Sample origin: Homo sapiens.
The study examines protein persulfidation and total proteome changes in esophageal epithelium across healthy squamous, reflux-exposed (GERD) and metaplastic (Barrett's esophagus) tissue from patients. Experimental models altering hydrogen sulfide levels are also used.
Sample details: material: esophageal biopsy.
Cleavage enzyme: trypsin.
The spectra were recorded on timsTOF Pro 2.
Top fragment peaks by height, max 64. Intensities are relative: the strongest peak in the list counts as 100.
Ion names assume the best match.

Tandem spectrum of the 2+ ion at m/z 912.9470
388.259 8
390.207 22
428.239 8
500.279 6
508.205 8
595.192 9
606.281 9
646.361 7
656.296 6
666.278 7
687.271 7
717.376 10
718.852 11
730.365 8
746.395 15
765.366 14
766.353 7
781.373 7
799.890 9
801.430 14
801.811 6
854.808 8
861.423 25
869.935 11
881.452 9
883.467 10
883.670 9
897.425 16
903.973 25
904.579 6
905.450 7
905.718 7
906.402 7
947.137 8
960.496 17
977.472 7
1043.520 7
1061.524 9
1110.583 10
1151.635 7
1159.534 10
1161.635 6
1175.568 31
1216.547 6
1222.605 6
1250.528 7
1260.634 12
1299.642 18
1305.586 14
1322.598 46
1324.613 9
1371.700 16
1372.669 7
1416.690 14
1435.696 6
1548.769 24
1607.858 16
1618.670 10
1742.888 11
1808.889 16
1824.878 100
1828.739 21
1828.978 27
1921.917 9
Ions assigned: 746.395 = y6; 861.423 = y7 +D; 960.496 = y8 +V; 1061.524 = y9 +T; 1175.568 = y11 +GG; 1322.598 = y12 +M(+15.99); 1435.696 = y13 +L; 1548.769 = y14 +I; 390.207 = b3 +EFI; 1043.520 = y9-18; 1305.586 = y12-17; 1371.700 = y13-64; 1824.878 = parent
Shortlist:
- EFILM(+15.99)GGTVDTVELER | 90%
Elemental formula: C79H129N19O28S; Monoisotopic mass: 1823.8975 Da; Error: -9.9 ppm; Cleavages seen: 8 of 15; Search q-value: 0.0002; Source protein: Mitochondrial-processing peptidase subunit alpha (PMPCA, Q10713); Position in protein: 411-426; Organism: Homo sapiens; Neutral mass: 1823.879 Da